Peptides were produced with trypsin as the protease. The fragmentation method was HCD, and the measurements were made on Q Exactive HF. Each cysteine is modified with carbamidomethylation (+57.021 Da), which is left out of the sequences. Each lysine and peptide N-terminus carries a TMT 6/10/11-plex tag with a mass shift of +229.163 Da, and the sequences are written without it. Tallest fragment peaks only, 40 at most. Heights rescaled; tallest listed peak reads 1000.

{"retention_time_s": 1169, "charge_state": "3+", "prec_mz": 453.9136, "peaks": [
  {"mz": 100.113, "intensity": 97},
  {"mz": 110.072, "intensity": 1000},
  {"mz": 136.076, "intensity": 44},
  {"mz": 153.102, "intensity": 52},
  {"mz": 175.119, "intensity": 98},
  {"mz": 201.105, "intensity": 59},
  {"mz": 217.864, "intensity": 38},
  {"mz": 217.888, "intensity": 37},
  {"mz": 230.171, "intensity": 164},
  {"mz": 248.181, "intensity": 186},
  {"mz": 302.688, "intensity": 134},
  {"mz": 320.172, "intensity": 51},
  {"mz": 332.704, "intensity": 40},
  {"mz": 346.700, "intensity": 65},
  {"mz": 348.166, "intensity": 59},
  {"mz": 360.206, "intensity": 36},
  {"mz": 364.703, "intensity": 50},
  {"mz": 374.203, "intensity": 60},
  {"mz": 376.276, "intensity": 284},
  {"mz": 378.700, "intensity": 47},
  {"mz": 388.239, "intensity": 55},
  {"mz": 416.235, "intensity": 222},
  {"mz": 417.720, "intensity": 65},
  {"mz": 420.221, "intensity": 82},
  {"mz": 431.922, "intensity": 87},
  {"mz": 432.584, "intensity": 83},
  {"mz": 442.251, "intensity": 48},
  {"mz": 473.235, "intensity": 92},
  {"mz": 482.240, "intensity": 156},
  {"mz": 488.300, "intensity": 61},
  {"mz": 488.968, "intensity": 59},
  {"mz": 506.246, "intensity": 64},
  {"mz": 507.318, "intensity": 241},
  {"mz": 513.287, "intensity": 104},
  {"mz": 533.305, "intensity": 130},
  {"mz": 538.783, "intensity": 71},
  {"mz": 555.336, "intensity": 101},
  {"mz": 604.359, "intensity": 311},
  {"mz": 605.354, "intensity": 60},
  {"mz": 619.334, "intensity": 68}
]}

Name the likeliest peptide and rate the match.
M[Oxidation]ELHALSTGR
Match probability: 0.99

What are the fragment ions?
175.119  y1
420.221  y4
533.305  y5
506.246  b2
619.334  b3
378.700  b4²⁺
442.251  b2-CH4SO
555.336  b3-CH4SO
432.584  p-CH4SO³⁺
110.072  immonium H
230.171  cleaved tag

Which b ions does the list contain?
b2, b3 and b4.